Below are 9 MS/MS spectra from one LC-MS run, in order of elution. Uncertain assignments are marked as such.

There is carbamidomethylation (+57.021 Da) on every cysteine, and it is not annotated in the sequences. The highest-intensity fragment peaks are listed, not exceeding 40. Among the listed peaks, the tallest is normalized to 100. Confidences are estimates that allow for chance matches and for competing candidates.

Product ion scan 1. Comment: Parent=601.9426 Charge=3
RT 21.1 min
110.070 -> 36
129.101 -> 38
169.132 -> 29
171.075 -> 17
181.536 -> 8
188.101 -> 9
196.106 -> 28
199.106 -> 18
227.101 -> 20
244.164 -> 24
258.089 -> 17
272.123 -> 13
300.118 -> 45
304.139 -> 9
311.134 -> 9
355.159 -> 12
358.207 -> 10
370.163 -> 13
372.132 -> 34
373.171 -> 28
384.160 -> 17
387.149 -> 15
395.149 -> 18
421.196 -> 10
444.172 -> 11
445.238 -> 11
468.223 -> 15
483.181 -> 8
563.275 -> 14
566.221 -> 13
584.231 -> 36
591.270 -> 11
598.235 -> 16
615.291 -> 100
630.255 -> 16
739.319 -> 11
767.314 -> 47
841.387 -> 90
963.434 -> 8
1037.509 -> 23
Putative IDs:
1) (+27.99)-TKDPCHPVPEPCNPK 70%
2) T(+27.99)KDPCHPVPEPCNPK 15%
3) something else 15%
Protein's organism: Mus musculus
Measured neutral mass: 1802.806 Da
Matched peaks for the first candidate: 244.16 -> y2, 358.21 -> y3, 615.29 -> y5, 841.39 -> y7, 421.20 -> y7++, 1037.51 -> y9, 373.17 -> b3, 630.26 -> b5, 767.31 -> b6, 384.16 -> b6++, 963.43 -> b8, 129.10 -> y1-H2O, 355.16 -> b3-H2O, 227.10 -> b4-NH3++, 739.32 -> a6, 258.09 -> PC internal, 372.13 -> PCN internal, 395.15 -> PCH internal, 591.27 -> PCHPV internal, 110.07 -> immonium H

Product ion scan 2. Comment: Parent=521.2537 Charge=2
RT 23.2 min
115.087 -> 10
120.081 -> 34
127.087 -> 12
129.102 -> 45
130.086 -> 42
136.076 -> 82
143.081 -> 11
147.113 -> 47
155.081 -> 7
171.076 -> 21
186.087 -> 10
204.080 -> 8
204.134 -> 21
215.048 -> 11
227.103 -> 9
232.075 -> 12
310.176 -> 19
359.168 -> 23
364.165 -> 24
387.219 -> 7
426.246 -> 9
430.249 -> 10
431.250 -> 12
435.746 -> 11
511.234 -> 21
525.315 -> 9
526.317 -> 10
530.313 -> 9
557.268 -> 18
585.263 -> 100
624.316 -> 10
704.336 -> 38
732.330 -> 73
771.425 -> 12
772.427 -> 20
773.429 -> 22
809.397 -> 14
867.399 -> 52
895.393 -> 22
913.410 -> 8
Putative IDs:
1) S(+27.99)SRPEFYK 35%
2) SS(+27.99)RPEFYK 35%
3) (+27.99)-SSRPEFYK 15%
4) something else 15%
Protein's organism: Mus musculus
Measured neutral mass: 1040.493 Da
Matched peaks for the first candidate: 147.11 -> y1, 310.18 -> y2, 359.17 -> b3, 585.26 -> b5, 732.33 -> b6, 895.39 -> b7, 129.10 -> y1-H2O, 130.09 -> y1-NH3, 557.27 -> a5, 704.34 -> a6, 867.40 -> a7, 227.10 -> PE internal, 120.08 -> immonium F, 136.08 -> immonium Y

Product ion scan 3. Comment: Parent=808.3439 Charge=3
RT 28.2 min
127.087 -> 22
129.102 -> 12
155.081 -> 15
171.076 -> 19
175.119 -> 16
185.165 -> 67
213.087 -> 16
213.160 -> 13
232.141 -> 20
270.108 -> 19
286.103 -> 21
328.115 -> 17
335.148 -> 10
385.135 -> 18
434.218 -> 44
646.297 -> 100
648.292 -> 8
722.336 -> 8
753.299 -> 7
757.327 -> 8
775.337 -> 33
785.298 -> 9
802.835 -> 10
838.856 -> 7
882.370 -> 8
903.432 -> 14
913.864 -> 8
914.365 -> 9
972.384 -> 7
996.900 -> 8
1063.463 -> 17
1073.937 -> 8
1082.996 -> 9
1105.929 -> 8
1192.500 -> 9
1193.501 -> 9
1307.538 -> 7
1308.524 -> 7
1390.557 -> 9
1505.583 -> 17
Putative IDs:
1) IVGPDDSAVDM(+15.99)DECKEPDVCR 99%
Chemical formula: C96H155N27O40S3
Precursor mass error: +0.5 ppm
Protein's organism: Mus musculus
Measured neutral mass: 2422.010 Da
Residues whose order the peaks leave open: I1-V2, G3-D6, S7-V9, D10-M11, P17-D18
Matched peaks: 175.12 -> y1, 335.15 -> y2, 434.22 -> y3, 646.30 -> y5, 775.34 -> y6, 903.43 -> y7, 1063.46 -> y8, 1192.50 -> y9, 1307.54 -> y10, 785.30 -> y12++, 913.86 -> y15++, 1105.93 -> y19++, 213.16 -> b2, 757.33 -> y6-H2O, 753.30 -> y12-CH4SO++, 1073.94 -> y19-CH4SO++, 185.17 -> a2, 127.09 -> GP-CO internal, 155.08 -> GP internal, 213.09 -> PD internal, 270.11 -> GPD internal, 328.12 -> PDD internal, 385.14 -> GPDD internal, 914.37 -> y15++ M+1, 1193.50 -> y9 M+1

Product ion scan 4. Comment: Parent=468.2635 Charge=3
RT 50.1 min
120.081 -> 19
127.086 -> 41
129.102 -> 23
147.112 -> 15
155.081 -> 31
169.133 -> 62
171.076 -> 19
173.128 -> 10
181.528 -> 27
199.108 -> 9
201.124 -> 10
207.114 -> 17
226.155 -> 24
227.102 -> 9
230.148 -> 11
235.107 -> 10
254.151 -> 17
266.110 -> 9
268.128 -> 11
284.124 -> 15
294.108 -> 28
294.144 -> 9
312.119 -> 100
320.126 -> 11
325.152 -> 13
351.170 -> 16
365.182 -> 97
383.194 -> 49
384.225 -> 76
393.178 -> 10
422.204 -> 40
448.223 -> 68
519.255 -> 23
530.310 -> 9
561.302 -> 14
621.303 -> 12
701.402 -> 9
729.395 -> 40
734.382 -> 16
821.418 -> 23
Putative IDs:
1) GPP(+15.99)GPPPLILPGM(+15.99)K 55%
2) GPP(+15.99)GPPPLILP(+15.99)GMK 10%
3) something else 35%
Measured neutral mass: 1401.769 Da
Matched peaks for the first candidate: 147.11 -> y1, 294.14 -> y2, 351.17 -> y3, 448.22 -> y4, 561.30 -> y5, 155.08 -> b2, 268.13 -> b3, 325.15 -> b4, 422.20 -> b5, 519.26 -> b6, 729.40 -> b8, 129.10 -> y1-H2O, 230.15 -> y2-CH4SO, 384.23 -> y4-CH4SO, 127.09 -> a2, 701.40 -> a8, 365.18 -> PP(+15.99)GP internal

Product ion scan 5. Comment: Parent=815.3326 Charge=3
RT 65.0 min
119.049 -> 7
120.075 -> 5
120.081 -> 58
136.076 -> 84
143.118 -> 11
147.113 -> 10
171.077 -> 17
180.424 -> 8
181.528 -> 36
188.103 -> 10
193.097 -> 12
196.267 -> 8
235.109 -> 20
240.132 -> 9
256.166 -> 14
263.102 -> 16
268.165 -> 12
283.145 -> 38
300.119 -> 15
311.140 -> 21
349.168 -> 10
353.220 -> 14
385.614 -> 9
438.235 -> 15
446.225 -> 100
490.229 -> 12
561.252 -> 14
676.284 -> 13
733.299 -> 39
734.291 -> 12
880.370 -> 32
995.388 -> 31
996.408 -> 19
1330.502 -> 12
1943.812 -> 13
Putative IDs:
1) YFIGGDAGDAFDGYDFGDDPSDK 90%
Chemical formula: C109H142N24O41
Precursor mass error: -0.2 ppm
Protein's organism: Mus musculus
Measured neutral mass: 2442.976 Da
Residues whose order the peaks leave open: Y1-F2, I3-F11, D12-Y14, S21-D22
Matched peaks: 147.11 -> y1, 349.17 -> y3, 446.23 -> y4, 561.25 -> y5, 676.28 -> y6, 733.30 -> y7, 880.37 -> y8, 995.39 -> y9, 1330.50 -> y12, 311.14 -> b2, 283.15 -> a2, 235.11 -> FD-CO internal, 263.10 -> FD internal, 300.12 -> DPS internal, 120.08 -> immonium F, 136.08 -> immonium Y

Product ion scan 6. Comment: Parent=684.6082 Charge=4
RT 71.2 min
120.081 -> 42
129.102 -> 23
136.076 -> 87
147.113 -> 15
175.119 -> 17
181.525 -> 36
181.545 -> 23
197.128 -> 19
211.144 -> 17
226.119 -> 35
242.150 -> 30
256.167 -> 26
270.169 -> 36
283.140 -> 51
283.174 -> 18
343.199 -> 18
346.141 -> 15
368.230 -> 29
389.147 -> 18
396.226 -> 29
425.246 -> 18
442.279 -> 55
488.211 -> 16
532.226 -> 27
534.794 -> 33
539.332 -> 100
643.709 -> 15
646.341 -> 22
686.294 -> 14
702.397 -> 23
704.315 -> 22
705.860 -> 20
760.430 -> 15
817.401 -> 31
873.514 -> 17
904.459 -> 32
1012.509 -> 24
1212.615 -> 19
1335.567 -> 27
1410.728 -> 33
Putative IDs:
1) ISDTN(+0.98)ITAIPQGLPTSLTEVHLDGNK 55%
2) something else 45%
Measured neutral mass: 2734.404 Da
Matched peaks: 147.11 -> y1, 1012.51 -> y9, 1410.73 -> y13, 532.23 -> b5, 817.40 -> b8, 1212.62 -> b12, 129.10 -> y1-H2O

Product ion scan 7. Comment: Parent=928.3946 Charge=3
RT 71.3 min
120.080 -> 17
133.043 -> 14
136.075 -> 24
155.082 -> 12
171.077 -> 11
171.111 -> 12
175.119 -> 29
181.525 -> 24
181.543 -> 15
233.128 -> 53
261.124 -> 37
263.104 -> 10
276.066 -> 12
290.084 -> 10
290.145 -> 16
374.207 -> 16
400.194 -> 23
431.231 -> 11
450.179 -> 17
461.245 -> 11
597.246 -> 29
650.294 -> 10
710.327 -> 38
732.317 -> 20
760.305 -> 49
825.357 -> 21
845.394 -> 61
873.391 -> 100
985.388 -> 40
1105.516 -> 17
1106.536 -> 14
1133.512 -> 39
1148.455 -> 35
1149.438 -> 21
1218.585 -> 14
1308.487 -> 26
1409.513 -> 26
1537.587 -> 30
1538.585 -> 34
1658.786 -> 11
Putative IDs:
1) GRADECALPYLGATCYCDLFCN(+0.98)R 99%
Chemical formula: C116H175N33O39S4
Precursor mass error: +0.4 ppm
Protein's organism: Mus musculus
Measured neutral mass: 2782.162 Da
Residues whose order the peaks leave open: G1-D4, E5-A7, P9-Y10, G12-A13
Matched peaks: 175.12 -> y1, 290.15 -> y2, 450.18 -> y3, 597.25 -> y4, 710.33 -> y5, 825.36 -> y6, 985.39 -> y7, 1148.46 -> y8, 1308.49 -> y9, 1409.51 -> y10, 1537.59 -> y12, 400.19 -> b4, 760.31 -> b7, 873.39 -> b8, 1133.51 -> b10, 845.39 -> a8, 1105.52 -> a10, 171.11 -> LG internal, 233.13 -> PY-CO internal, 261.12 -> PY internal, 276.07 -> CD internal, 374.21 -> LPY internal, 431.23 -> PYLG internal, 120.08 -> immonium F, 133.04 -> immonium C(cam), 136.08 -> immonium Y, 1538.59 -> y12 M+1

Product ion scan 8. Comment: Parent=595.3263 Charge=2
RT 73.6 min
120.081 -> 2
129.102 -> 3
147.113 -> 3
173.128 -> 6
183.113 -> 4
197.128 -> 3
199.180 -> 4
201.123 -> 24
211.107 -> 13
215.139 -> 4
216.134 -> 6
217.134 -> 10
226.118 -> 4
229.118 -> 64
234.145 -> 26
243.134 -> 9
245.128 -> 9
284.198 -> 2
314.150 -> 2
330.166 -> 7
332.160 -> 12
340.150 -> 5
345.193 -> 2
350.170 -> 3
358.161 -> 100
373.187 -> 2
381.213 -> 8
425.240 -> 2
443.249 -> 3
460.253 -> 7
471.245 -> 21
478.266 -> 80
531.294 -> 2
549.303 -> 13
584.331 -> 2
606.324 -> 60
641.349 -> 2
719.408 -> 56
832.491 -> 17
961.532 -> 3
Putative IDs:
1) (+27.99)-SLEIIGAPFSK 85%
2) something else 15%
Chemical formula: C55H88N12O17
Precursor mass error: -0.8 ppm
Measured neutral mass: 1188.638 Da
Residues whose order the peaks leave open: S1-L2
Matched peaks: 147.11 -> y1, 234.15 -> y2, 381.21 -> y3, 478.27 -> y4, 549.30 -> y5, 606.32 -> y6, 719.41 -> y7, 832.49 -> y8, 961.53 -> y9, 229.12 -> b2, 358.16 -> b3, 471.25 -> b4, 584.33 -> b5, 641.35 -> b6, 129.10 -> y1-H2O, 216.13 -> y2-H2O, 460.25 -> y4-H2O, 531.29 -> y5-H2O, 211.11 -> b2-H2O, 340.15 -> b3-H2O, 201.12 -> a2, 330.17 -> a3, 443.25 -> a4, 215.14 -> LE-CO internal, 217.13 -> PF-CO internal, 226.12 -> GAP internal, 243.13 -> LE internal, 245.13 -> PF internal, 284.20 -> IIG internal, 314.15 -> PFS-H2O internal, 332.16 -> PFS internal, 373.19 -> GAPF internal, 120.08 -> immonium F

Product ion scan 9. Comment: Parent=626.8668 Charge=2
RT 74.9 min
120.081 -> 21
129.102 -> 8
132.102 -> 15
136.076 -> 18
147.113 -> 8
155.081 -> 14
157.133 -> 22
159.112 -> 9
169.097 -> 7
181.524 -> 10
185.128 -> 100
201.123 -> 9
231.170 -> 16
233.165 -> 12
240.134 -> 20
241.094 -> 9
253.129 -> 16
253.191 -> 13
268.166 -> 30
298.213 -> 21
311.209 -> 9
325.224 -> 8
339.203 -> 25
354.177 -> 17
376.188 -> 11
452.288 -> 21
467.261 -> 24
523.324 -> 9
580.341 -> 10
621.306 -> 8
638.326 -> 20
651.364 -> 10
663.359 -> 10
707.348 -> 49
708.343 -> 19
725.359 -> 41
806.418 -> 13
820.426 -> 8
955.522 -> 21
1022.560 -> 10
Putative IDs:
1) IAIPGLAGAGNSVL 80%
2) something else 20%
Measured neutral mass: 1251.719 Da
Matched peaks: 132.10 -> y1, 231.17 -> y2, 955.52 -> y11, 185.13 -> b2, 298.21 -> b3, 452.29 -> b5, 1022.56 -> b12, 157.13 -> a2, 268.17 -> IPG internal, 339.20 -> AIPG internal, 467.26 -> PGLAGA internal

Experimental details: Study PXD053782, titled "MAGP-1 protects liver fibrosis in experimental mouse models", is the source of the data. Origin (species): Mus musculus. Sample details: material: liver extracellular matrix scaffold; genotype: wild type (Mfap2+/+ littermate); treatment: carbon tetrachloride (CCl4) injection; time: 8 weeks of CCl4; extract: decellularized insoluble matrix, in-solution digest. The protease here was trypsin. For these measurements the instrument was LTQ Orbitrap Elite and fragmentation was done by HCD.